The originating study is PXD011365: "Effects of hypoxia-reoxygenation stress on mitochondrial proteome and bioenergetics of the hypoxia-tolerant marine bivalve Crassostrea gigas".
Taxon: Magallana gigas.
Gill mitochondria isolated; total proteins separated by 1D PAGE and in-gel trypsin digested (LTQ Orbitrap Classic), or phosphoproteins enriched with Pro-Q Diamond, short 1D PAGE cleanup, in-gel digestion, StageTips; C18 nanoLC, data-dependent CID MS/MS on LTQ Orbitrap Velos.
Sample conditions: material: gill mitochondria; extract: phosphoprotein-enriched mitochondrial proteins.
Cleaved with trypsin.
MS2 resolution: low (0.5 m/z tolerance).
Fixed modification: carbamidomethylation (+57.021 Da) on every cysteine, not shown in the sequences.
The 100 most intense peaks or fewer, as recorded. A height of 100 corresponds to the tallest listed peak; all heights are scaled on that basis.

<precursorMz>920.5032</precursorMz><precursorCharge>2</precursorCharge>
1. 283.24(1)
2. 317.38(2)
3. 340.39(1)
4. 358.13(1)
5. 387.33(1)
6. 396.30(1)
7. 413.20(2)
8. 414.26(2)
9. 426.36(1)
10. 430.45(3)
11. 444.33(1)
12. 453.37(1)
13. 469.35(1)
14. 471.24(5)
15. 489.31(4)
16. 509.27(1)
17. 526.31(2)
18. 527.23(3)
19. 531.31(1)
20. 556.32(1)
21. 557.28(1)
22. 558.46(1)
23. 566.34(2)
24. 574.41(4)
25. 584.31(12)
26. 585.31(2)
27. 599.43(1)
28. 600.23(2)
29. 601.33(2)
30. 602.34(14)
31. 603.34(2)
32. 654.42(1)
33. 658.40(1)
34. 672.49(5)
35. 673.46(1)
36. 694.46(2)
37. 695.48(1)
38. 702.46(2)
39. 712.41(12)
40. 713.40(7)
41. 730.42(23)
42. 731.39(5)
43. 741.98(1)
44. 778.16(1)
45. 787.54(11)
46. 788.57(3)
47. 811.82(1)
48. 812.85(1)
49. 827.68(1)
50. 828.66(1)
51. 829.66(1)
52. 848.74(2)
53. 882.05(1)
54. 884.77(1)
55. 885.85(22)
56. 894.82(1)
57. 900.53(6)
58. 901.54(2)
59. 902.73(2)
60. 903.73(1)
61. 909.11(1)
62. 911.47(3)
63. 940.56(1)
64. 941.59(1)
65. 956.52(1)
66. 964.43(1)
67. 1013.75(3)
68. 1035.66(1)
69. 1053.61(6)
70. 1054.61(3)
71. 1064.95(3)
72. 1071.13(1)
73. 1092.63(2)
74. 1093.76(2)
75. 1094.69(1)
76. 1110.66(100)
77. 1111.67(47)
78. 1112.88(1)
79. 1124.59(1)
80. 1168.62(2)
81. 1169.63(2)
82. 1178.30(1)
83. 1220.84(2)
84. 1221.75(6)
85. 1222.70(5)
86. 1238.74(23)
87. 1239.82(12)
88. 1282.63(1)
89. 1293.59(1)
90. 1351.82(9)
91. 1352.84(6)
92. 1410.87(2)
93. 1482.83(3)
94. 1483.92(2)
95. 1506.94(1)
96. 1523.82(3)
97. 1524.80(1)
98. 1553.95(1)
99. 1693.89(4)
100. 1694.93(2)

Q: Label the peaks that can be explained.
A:
mz,ion
317.38,y3+
430.45,y4+
471.24,b6-H2O+
489.31,b6+
574.41,a7+
584.31,b7-H2O+
602.34,b7+
603.34,b7+ 13C
672.49,y6+
673.46,y6+ 13C
712.41,b8-H2O+
730.42,b8+
731.39,b8+ 13C
787.54,y7+
788.57,y7+ 13C
900.53,y8+
901.54,y8+ 13C
911.47,precursor-H2O++
1013.75,y9+
1053.61,b11+
1054.61,b11+ 13C
1093.76,y10-NH3+
1094.69,y10-NH3+ 13C
1110.66,y10+
1111.67,y10+ 13C
1168.62,b12+
1169.63,b12+ 13C
1220.84,y11-H2O+
1221.75,y11-NH3+
1222.70,y11-NH3+ 13C
1238.74,y11+
1239.82,y11+ 13C
1351.82,y12+
1352.84,y12+ 13C
1482.83,y13+
1483.92,y13+ 13C
1523.82,b15+
1524.80,b15+ 13C
1693.89,b17+
1694.93,b17+ 13C

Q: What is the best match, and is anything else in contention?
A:
* GSAAAMLQPLLDNQIGLK - 0.99

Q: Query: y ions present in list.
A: y3, y4, y6, y7, y8, y9, y10, y11, y12 and y13.